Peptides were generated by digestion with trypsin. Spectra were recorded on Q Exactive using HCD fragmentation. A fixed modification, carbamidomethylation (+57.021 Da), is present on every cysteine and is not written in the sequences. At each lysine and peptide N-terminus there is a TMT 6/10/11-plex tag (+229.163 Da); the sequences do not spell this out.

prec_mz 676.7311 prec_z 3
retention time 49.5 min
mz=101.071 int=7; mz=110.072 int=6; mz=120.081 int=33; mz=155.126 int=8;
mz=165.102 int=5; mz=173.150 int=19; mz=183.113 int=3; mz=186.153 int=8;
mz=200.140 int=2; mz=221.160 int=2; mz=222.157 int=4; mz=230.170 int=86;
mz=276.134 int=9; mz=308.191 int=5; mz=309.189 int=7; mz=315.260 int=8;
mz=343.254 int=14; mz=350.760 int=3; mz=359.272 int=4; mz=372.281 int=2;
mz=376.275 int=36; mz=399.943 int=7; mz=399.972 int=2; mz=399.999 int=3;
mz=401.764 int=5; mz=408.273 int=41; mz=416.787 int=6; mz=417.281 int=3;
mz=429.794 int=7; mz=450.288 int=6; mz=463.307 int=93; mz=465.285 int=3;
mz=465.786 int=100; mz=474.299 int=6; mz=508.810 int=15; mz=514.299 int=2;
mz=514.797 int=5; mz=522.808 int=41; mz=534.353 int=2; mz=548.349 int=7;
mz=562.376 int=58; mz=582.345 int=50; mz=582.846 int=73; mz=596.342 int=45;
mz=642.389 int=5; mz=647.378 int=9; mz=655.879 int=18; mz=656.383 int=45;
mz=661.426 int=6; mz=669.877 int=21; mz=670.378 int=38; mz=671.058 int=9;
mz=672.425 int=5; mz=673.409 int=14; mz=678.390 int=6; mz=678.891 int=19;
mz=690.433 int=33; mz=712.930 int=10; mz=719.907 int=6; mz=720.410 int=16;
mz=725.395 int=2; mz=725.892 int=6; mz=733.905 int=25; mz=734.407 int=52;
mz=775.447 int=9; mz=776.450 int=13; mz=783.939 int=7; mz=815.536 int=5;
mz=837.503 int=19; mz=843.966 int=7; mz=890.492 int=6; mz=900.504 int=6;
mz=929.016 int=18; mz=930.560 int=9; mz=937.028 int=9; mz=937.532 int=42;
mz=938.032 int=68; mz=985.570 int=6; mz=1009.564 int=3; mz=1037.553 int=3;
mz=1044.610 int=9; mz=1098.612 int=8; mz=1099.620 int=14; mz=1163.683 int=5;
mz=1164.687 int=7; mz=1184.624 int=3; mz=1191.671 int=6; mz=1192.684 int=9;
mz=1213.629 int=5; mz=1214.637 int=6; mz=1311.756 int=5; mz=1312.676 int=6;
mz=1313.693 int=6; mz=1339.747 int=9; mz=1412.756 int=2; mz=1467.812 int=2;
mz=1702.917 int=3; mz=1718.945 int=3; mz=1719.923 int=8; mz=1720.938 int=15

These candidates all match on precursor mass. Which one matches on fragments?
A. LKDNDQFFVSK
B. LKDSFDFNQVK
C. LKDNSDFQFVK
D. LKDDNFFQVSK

Candidate D. The matched b and y ions number 12 for A, 10 for B, 8 for C and 18 for D.

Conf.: 99%
Peak identities: y1 +K (376.275), y2 +S (463.307), y3 +V (562.376), y4 +Q (690.433), y5 +F (837.503), y7 +NF (1098.612), b1 +L (343.254), b2++ +K (350.760), b3 +D (815.536), b3++ (408.273), b4 +D (930.560), b4++ (465.786), b5 +N (1044.610), b5++ (522.808), b6 +F (1191.671), b6++ (596.342), b7++ +F (669.877), b8++ +Q (733.905), y4-H2O (672.425), y4-NH3 (673.409), b5-NH3++ (514.299), b8-NH3++ (725.395), a1 (315.260), a6 (1163.683), p-NH3+++ (671.058), int. FQ (276.134), Q immonium (101.071), F immonium (120.081), cleaved tag (230.170), a6 M+1 (1164.687)